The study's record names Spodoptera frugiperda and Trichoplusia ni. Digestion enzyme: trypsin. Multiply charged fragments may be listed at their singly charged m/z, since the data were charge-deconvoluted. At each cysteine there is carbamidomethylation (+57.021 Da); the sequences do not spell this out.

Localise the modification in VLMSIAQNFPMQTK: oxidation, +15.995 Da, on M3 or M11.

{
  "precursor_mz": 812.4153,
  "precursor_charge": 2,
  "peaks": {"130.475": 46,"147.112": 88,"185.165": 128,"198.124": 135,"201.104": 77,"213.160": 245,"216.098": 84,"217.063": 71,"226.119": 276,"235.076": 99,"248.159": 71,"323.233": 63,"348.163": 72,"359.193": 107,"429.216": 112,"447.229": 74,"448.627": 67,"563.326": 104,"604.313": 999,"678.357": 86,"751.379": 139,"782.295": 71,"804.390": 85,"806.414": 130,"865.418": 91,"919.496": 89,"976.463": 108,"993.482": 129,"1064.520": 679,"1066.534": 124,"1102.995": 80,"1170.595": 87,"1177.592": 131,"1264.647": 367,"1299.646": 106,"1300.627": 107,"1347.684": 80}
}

Localized to M3: VLM[Oxidation]SIAQNFPMQTK. The observation of y5 at 604.313, y9 at 1064.520 and y11 at 1264.647 is consistent with M3 and inconsistent with M11.

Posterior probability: 99%
Peak annotations:
147.11 → y1
185.17 → a2
213.16 → b2
217.06 → internal-M[Oxidation]S-H2O
235.08 → internal-M[Oxidation]S
248.16 → y2
359.19 → y3-NH3
429.22 → b4-H2O
447.23 → b4
604.31 → y5
751.38 → y6
865.42 → y7
976.46 → y8-NH3
993.48 → y8
1064.52 → y9
1177.59 → y10
1264.65 → y11